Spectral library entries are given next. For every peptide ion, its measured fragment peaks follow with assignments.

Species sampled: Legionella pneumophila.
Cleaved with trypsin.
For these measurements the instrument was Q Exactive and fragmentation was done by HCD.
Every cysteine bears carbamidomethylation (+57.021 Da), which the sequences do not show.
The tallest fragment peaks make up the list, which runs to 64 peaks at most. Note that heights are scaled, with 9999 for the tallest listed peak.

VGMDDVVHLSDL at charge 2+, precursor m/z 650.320
* mass=1200.56, height=3327 = y11+
* mass=1143.54, height=859 = y10+
* mass=1069.46, height=800
* mass=1012.49, height=2817 = y9+
* mass=954.43, height=647
* mass=897.47, height=1327 = y8+
* mass=881.40, height=829
* mass=867.40, height=1499
* mass=853.39, height=633 = b8+
* mass=810.38, height=576
* mass=782.44, height=631 = y7+
* mass=766.37, height=700
* mass=754.32, height=1024
* mass=683.37, height=1584 = y6+
* mass=679.34, height=1170
* mass=633.30, height=1576
* mass=584.30, height=4091 = y5+
* mass=566.26, height=1160
* mass=564.31, height=648
* mass=518.19, height=528 = b5+
* mass=485.25, height=1659
* mass=468.22, height=931
* mass=466.21, height=695
* mass=457.26, height=4233
* mass=453.21, height=735 = internal HLSD
* mass=449.18, height=1390
* mass=440.23, height=996 = y8-H2O++
* mass=403.16, height=706 = b4+
* mass=372.17, height=684
* mass=362.10, height=571 = internal MDD
* mass=355.14, height=665
* mass=352.17, height=2413
* mass=350.22, height=585 = internal VHL
* mass=335.14, height=3012
* mass=326.19, height=541
* mass=304.10, height=530 = internal GMD
* mass=302.37, height=1454
* mass=301.13, height=4521
* mass=299.17, height=9999
* mass=284.10, height=1104
* mass=283.12, height=632
* mass=273.13, height=5488
* mass=263.14, height=1147
* mass=251.15, height=1296
* mass=247.13, height=1279 = y2+
* mass=247.07, height=696
* mass=243.13, height=534
* mass=243.12, height=497
* mass=237.13, height=703
* mass=203.07, height=745
* mass=201.12, height=670
* mass=189.07, height=570
* mass=185.13, height=3198
* mass=161.07, height=628
* mass=159.09, height=1633
* mass=157.13, height=1328
* mass=157.10, height=2418 = b2+
* mass=136.08, height=545
* mass=132.10, height=1437 = y1+
* mass=129.10, height=1186 = a2+
* mass=120.08, height=820
* mass=113.07, height=765
* mass=110.07, height=1301 = imm. H
* mass=104.05, height=5390 = imm. M
Confidence: 90%

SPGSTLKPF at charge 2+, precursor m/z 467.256
* mass=755.46, height=567
* mass=749.42, height=2978 = y7+
* mass=748.42, height=679
* mass=718.40, height=895
* mass=692.40, height=1034 = y6+
* mass=689.43, height=1406
* mass=684.42, height=723
* mass=605.37, height=874 = y5+
* mass=590.36, height=753
* mass=584.34, height=1289 = internal PGSTLK
* mass=543.28, height=616 = b6+
* mass=525.27, height=602 = b6-H2O+
* mass=504.32, height=730 = y4+
* mass=499.30, height=819
* mass=487.29, height=612 = y4-NH3+
* mass=460.31, height=501
* mass=458.25, height=565 = precursor-H2O++
* mass=456.24, height=538 = internal PGSTL
* mass=439.13, height=712
* mass=438.23, height=508
* mass=438.12, height=552
* mass=423.74, height=5170 = y8++
* mass=414.73, height=1188 = y8-H2O++
* mass=412.18, height=648 = b5-H2O+
* mass=391.23, height=1518 = y3+
* mass=359.19, height=1963 = internal GSTL
* mass=343.23, height=461 = internal TLK
* mass=341.20, height=792
* mass=341.18, height=2170
* mass=331.20, height=1018
* mass=329.15, height=457 = b4+
* mass=325.15, height=604
* mass=313.19, height=547
* mass=311.13, height=473 = b4-H2O+
* mass=302.36, height=1781
* mass=284.16, height=626
* mass=263.14, height=9999 = y2+
* mass=260.20, height=931
* mass=256.17, height=546
* mass=246.11, height=879 = internal GST
* mass=244.09, height=1318
* mass=242.19, height=1676 = internal LK
* mass=242.11, height=1929 = b3+
* mass=228.10, height=1505 = internal GST-H2O
* mass=227.07, height=627
* mass=224.10, height=1262 = b3-H2O+
* mass=215.14, height=698 = internal TL
* mass=201.12, height=484
* mass=187.14, height=2915 = internal TL-CO
* mass=185.13, height=1312
* mass=185.09, height=3969 = b2+
* mass=175.12, height=457
* mass=166.09, height=581 = y1+
* mass=157.13, height=1993
* mass=157.10, height=8134 = a2+
* mass=155.08, height=1123 = internal PG
* mass=147.11, height=1171
* mass=143.12, height=463
* mass=136.08, height=655
* mass=133.06, height=1677
* mass=130.09, height=507
* mass=129.10, height=6825
* mass=120.08, height=1300 = imm. F
* mass=110.07, height=467
Confidence: 95%

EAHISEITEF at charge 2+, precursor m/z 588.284
* mass=925.55, height=2113
* mass=914.50, height=1465
* mass=881.44, height=904 = b8+
* mass=863.43, height=3425 = b8-H2O+
* mass=850.50, height=853
* mass=845.42, height=842
* mass=797.49, height=3159
* mass=796.51, height=718
* mass=780.39, height=3706 = b7+
* mass=762.38, height=743 = b7-H2O+
* mass=752.40, height=768 = a7+
* mass=698.42, height=3115
* mass=697.44, height=1060
* mass=667.31, height=4880 = b6+
* mass=649.30, height=3564 = b6-H2O+
* mass=585.34, height=7377
* mass=584.35, height=3073
* mass=583.35, height=1169
* mass=538.26, height=1172 = b5+
* mass=520.25, height=750 = b5-H2O+
* mass=478.23, height=1365
* mass=454.27, height=776
* mass=451.23, height=2981 = b4+
* mass=433.22, height=801 = b4-H2O+
* mass=423.24, height=762 = a4+
* mass=380.15, height=1267
* mass=379.16, height=2751
* mass=338.15, height=4047 = b3+
* mass=332.16, height=707
* mass=320.14, height=937 = b3-H2O+
* mass=306.15, height=756
* mass=277.12, height=6474 = y2-H2O+
* mass=261.13, height=842
* mass=256.15, height=4902
* mass=251.15, height=819 = internal HI
* mass=251.10, height=2379
* mass=244.17, height=2055
* mass=231.11, height=1964
* mass=231.10, height=4636 = internal TE
* mass=230.11, height=1267
* mass=227.18, height=851
* mass=223.11, height=5556
* mass=213.09, height=1071 = internal TE-H2O
* mass=205.10, height=1365
* mass=203.10, height=1774 = internal TE-CO
* mass=201.12, height=731 = internal IS
* mass=200.14, height=890
* mass=199.18, height=1080
* mass=197.13, height=1418
* mass=188.07, height=1515
* mass=180.10, height=3142
* mass=175.12, height=997
* mass=169.13, height=804
* mass=166.09, height=9999 = y1+
* mass=159.08, height=739
* mass=147.08, height=928
* mass=137.10, height=855
* mass=136.08, height=1767
* mass=130.05, height=958
* mass=129.10, height=1016
* mass=120.08, height=9599 = imm. F
* mass=110.07, height=2295 = imm. H
* mass=102.06, height=3979 = a1+
* mass=101.07, height=2656
Confidence: 99%

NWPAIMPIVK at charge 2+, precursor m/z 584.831
* mass=939.53, height=381
* mass=911.53, height=300
* mass=868.53, height=8276 = y8+
* mass=771.48, height=1611 = y7+
* mass=722.43, height=839
* mass=700.44, height=1620 = y6+
* mass=643.29, height=496
* mass=642.29, height=423
* mass=623.36, height=746 = internal PAIMPI
* mass=587.36, height=1422 = y5+
* mass=510.27, height=528 = internal PAIMP
* mass=456.32, height=4665 = y4+
* mass=453.21, height=313
* mass=441.25, height=277 = internal MPIV
* mass=434.77, height=2240 = y8++
* mass=430.21, height=265
* mass=413.22, height=1111 = internal PAIM
* mass=385.23, height=482
* mass=360.15, height=1028
* mass=342.18, height=241 = internal IMP
* mass=310.21, height=657 = internal PIV
* mass=302.36, height=520
* mass=301.13, height=1737 = b2+
* mass=284.10, height=1380 = b2-NH3+
* mass=283.14, height=1111
* mass=283.12, height=1120 = b2-H2O+
* mass=282.18, height=1587 = internal PAI
* mass=279.13, height=3581
* mass=273.13, height=9999 = a2+
* mass=269.12, height=224
* mass=267.08, height=462
* mass=256.11, height=1822
* mass=251.15, height=586
* mass=246.18, height=778 = y2+
* mass=242.09, height=246
* mass=239.08, height=580
* mass=229.15, height=1402 = y2-NH3+
* mass=223.16, height=246
* mass=219.15, height=839
* mass=214.10, height=218
* mass=211.14, height=629 = internal PI
* mass=205.10, height=308
* mass=201.12, height=241
* mass=188.07, height=449
* mass=187.09, height=651
* mass=185.13, height=210 = internal AI
* mass=183.15, height=406 = internal PI-CO
* mass=182.08, height=226
* mass=169.10, height=1495 = internal PA
* mass=169.08, height=746
* mass=159.09, height=2839 = imm. W
* mass=147.11, height=558 = y1+
* mass=142.06, height=1442
* mass=141.10, height=842 = internal PA-CO
* mass=136.08, height=599
* mass=133.09, height=291
* mass=132.08, height=361
* mass=130.09, height=245 = y1-NH3+
* mass=130.07, height=768
* mass=129.10, height=578 = y1-H2O+
* mass=120.08, height=981
* mass=110.07, height=453
* mass=104.05, height=253 = imm. M
* mass=101.07, height=231
Confidence: 99%

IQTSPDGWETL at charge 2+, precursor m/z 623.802
* mass=970.57, height=1225
* mass=930.51, height=1079
* mass=885.41, height=811 = b8+
* mass=871.50, height=1832
* mass=867.40, height=1011 = b8-H2O+
* mass=817.43, height=1083
* mass=817.37, height=1016 = y7+
* mass=799.36, height=1656 = y7-H2O+
* mass=757.46, height=1016
* mass=699.33, height=1068 = b7+
* mass=686.42, height=1147
* mass=681.32, height=931 = b7-H2O+
* mass=614.35, height=1053
* mass=585.23, height=2292 = internal PDGWE
* mass=571.38, height=771
* mass=543.22, height=742
* mass=456.19, height=1649 = internal PDGW
* mass=428.19, height=1378
* mass=412.22, height=1328 = b4-H2O+
* mass=375.22, height=1185
* mass=344.18, height=1186 = y3-H2O+
* mass=343.20, height=1310 = b3+
* mass=326.17, height=1278 = b3-NH3+
* mass=316.15, height=1780
* mass=302.37, height=988
* mass=302.36, height=1471
* mass=270.11, height=1614 = internal PDG
* mass=260.20, height=2169
* mass=258.12, height=1156
* mass=248.14, height=984
* mass=244.17, height=2602
* mass=244.11, height=1210
* mass=242.15, height=5834 = b2+
* mass=239.10, height=773
* mass=233.15, height=9999 = y2+
* mass=231.11, height=767
* mass=231.10, height=910
* mass=229.12, height=854
* mass=225.12, height=1694 = b2-NH3+
* mass=217.08, height=2983
* mass=215.14, height=2110 = y2-H2O+
* mass=213.09, height=2209
* mass=211.14, height=903
* mass=201.12, height=794
* mass=197.13, height=972
* mass=189.09, height=1095
* mass=187.14, height=1875
* mass=185.16, height=800
* mass=185.09, height=1111
* mass=183.15, height=867
* mass=182.08, height=2389
* mass=175.12, height=996
* mass=171.08, height=944
* mass=166.09, height=1481
* mass=159.09, height=4536 = imm. W
* mass=147.11, height=1082
* mass=136.08, height=3676
* mass=132.10, height=5986 = y1+
* mass=131.12, height=1863
* mass=130.07, height=2951
* mass=129.10, height=3701
* mass=120.08, height=2861
* mass=110.07, height=1428
* mass=102.06, height=2185 = imm. E
Confidence: 99%

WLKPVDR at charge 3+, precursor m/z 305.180
* mass=614.36, height=191 = y5+
* mass=573.29, height=274
* mass=508.29, height=124 = b4-NH3+
* mass=496.24, height=1404
* mass=486.27, height=9999 = y4+
* mass=469.24, height=341 = y4-NH3+
* mass=468.26, height=130 = y4-H2O+
* mass=464.29, height=348
* mass=448.23, height=173
* mass=411.24, height=421 = b3-NH3+
* mass=409.21, height=418
* mass=389.21, height=1411 = y3+
* mass=312.18, height=258
* mass=312.16, height=167 = internal PVD
* mass=307.68, height=215 = y5++
* mass=302.36, height=548
* mass=299.17, height=126
* mass=290.19, height=270
* mass=290.15, height=1776 = y2+
* mass=283.14, height=161
* mass=280.17, height=302
* mass=273.12, height=311 = y2-NH3+
* mass=262.14, height=523
* mass=260.20, height=146
* mass=255.15, height=210
* mass=252.17, height=595
* mass=243.64, height=1581 = y4++
* mass=242.19, height=592
* mass=225.16, height=240
* mass=224.14, height=180
* mass=214.15, height=136
* mass=213.42, height=684
* mass=212.10, height=180
* mass=207.11, height=201
* mass=201.12, height=188
* mass=197.16, height=172
* mass=197.13, height=595
* mass=196.14, height=251
* mass=175.12, height=2417 = y1+
* mass=173.13, height=282
* mass=170.06, height=9989
* mass=169.13, height=471
* mass=167.08, height=220
* mass=159.09, height=2795 = imm. W
* mass=158.09, height=180 = y1-NH3+
* mass=158.06, height=513
* mass=147.11, height=707
* mass=145.06, height=153
* mass=144.08, height=228
* mass=142.07, height=186
* mass=141.10, height=226
* mass=136.08, height=438
* mass=132.08, height=3061
* mass=130.09, height=425
* mass=130.07, height=495
* mass=129.10, height=9335
* mass=129.07, height=202
* mass=120.08, height=371
* mass=117.07, height=170
* mass=112.09, height=127 = imm. R-NH3
* mass=110.07, height=155
Confidence: 99%